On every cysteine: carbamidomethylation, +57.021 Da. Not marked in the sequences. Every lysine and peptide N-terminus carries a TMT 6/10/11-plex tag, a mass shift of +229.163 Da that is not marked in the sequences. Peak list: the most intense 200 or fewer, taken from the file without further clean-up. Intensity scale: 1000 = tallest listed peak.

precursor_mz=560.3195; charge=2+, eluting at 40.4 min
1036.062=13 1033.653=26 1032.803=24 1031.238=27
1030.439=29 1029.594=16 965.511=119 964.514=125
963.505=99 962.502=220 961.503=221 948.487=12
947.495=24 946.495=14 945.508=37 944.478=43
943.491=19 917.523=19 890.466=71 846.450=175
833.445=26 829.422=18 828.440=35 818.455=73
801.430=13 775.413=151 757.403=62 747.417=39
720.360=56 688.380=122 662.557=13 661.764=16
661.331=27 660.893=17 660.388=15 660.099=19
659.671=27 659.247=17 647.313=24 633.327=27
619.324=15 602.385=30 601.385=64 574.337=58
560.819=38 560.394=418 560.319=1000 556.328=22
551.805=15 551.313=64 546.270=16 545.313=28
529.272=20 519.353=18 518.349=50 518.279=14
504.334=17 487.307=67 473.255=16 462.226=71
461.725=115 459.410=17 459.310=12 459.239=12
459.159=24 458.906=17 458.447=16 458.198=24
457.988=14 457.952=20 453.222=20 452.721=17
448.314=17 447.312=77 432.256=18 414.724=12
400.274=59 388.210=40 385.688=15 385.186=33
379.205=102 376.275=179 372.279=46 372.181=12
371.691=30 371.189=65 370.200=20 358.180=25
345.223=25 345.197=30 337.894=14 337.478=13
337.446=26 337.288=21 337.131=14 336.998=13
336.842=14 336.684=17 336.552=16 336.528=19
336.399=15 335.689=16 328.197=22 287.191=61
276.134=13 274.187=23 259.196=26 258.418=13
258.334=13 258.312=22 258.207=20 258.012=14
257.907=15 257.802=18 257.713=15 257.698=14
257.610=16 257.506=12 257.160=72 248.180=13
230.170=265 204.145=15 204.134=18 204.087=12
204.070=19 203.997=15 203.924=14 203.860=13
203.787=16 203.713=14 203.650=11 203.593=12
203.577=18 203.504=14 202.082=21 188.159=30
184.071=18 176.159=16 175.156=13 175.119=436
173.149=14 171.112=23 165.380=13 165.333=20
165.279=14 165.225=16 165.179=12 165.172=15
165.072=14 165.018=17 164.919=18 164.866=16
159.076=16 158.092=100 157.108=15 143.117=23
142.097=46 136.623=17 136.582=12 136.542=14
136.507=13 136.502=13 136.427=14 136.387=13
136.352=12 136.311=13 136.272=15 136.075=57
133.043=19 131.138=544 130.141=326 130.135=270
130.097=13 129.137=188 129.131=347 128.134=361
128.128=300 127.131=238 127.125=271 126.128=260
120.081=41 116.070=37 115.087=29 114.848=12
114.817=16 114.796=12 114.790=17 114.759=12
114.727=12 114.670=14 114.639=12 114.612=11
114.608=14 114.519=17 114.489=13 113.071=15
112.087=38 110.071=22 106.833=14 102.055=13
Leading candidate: GLSSNSAVR - 0.99
Modified residues: only the fixed ones; Molecular formula: C43[13C]4H83N14[15N]O16; Monoisotopic mass: 1118.6247 Da; Precursor error: -0.2 ppm; Matched intensity: 59%; Protein's organism: Mus musculus; Observed mass: 1118.624 Da; Order not fixed by the main ion series: none
Identified fragments: {"175.119": "y1", "274.187": "y2", "345.223": "y3", "432.256": "y4", "633.327": "y6", "720.360": "y7", "833.445": "y8", "287.191": "b1", "400.274": "b2", "487.307": "b3", "574.337": "b4", "688.380": "b5", "775.413": "b6", "846.450": "b7", "945.508": "b8", "157.108": "y1-H2O", "158.092": "y1-NH3", "257.160": "y2-NH3", "328.197": "y3-NH3", "529.272": "y5-NH3", "556.328": "b4-H2O", "757.403": "b6-H2O", "828.440": "b7-H2O", "829.422": "b7-NH3", "259.196": "a1", "372.279": "a2", "459.310": "a3", "660.388": "a5", "747.417": "a6", "818.455": "a7", "917.523": "a8", "551.313": "precursor-H2O++", "551.805": "precursor-NH3++", "560.319": "precursor++", "112.087": "R-NH3 immonium", "230.170": "tag ion", "126.128": "tag reporter", "127.125": "tag reporter", "127.131": "tag reporter", "128.128": "tag reporter", "128.134": "tag reporter", "129.131": "tag reporter", "129.137": "tag reporter", "130.135": "tag reporter", "130.141": "tag reporter", "131.138": "tag reporter", "560.819": "precursor++ M+1"}

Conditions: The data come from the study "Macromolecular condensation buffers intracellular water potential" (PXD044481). Species: Mus musculus. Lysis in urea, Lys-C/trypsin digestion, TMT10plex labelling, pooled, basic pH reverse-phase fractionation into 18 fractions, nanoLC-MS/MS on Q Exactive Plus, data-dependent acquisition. Recorded for this sample: material: primary lung fibroblasts; tmt channels: control, hypoosmotic, hyperosmotic, low temperature, high temperature (duplicates) mixed in one run. The sample was digested using trypsin. The spectra were recorded with HCD fragmentation.